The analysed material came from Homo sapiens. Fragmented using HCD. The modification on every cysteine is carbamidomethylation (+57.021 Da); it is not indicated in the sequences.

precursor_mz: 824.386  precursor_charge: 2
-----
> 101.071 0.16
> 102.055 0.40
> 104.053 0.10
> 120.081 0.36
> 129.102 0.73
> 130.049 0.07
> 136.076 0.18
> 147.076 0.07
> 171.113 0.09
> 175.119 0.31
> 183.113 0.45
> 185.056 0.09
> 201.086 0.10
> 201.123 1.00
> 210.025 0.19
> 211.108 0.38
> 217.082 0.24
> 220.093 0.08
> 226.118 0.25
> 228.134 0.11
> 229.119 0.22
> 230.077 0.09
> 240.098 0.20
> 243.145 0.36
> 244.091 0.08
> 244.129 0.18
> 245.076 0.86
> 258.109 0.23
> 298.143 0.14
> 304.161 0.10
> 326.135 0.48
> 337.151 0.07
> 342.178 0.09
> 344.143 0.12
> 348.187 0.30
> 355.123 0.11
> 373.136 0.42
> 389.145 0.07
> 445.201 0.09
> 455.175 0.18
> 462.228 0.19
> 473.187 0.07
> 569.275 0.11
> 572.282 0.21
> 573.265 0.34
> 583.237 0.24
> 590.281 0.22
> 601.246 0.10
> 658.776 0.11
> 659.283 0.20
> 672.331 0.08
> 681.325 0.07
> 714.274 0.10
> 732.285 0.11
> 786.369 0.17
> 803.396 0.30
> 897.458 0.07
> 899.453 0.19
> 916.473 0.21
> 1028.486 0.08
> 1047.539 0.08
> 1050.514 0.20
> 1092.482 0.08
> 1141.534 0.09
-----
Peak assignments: imm Q 101.071, a1 102.055, imm M 104.053, a2 201.123, b2-H2O 211.108, int(DE-CO) 217.082, y2 220.093, int(LN) 228.134, b2 229.119, int(EQ-H2O) 240.098, int(NK) 243.145, int(DE) 245.076, int(EQ) 258.109, b3-H2O 326.135, int(NVQ) 342.178, b3 344.143, y3 348.187, int(DEQ-H2O) 355.123, int(DEQ) 373.136, int(EQM) 389.145, y4-NH3 445.201, b4-H2O 455.175, y4 462.228, b4 473.187, y5-H2O 572.282, y5-NH3 573.265, b5-H2O 583.237, y5 590.281, b5 601.246, y6-NH3 672.331, b6-H2O 714.274, b6 732.285, y7-NH3 786.369, y7 803.396, y8-NH3 899.453, y8 916.473, y9 1047.539
Possible sequences:
* EVDEQMLNVQNKNS (99%)
Formula: C66H110N20O27S; Theoretical neutral mass: 1646.7570 Da; Matched intensity: 66%; Precursor neutral mass: 1646.757 Da